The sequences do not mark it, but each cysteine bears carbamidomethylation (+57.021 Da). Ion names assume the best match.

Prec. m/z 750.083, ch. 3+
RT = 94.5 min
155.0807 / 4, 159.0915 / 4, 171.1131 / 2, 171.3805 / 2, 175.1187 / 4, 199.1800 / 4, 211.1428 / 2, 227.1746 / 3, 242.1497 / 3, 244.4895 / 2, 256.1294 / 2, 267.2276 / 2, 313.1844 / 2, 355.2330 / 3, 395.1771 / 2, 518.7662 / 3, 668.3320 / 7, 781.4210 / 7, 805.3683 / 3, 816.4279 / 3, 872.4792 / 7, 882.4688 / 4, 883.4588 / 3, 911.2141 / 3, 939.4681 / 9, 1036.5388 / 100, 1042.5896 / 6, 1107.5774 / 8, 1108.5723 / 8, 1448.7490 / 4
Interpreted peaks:
ion	m/z
y9	1036.5388
y10 M+1	1108.5723
y10	1107.5774
b8	872.4792
y6	781.4210
y5	668.3320
b10	1042.5896
y7	882.4688
a2	199.1800
int(PG)	155.0807
y1	175.1187
y9^2	518.7662
b3	355.2330
b2	227.1746
int(LQ)	242.1497
int(PGT)	256.1294
int(GL)	171.1131
int(QLA)	313.1844
Peptide call: ILQLAEFGLGVAPGTLTQYTR
Confidence: 99%
Modifications: none; Bond coverage: 10 of 20; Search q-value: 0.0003; Protein match: Fe2OG dioxygenase domain-containing protein (SMACR_07328, A0A8S8ZEH0); Protein positions: 230-250; Stretches of unproven order: L4-G8, L9-G10, P13-G14, T17-T20

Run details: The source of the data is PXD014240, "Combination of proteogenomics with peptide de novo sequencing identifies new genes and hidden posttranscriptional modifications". The analysed material came from Sordaria macrospora. Experimental condition: strain: R19027 (wild type); genotype: wild type; genome: PRJNA391581; material: mycelium; time: 7 days; medium: BMM liquid medium; method: trypsin digestion, pH 8. enzyme=trypsin.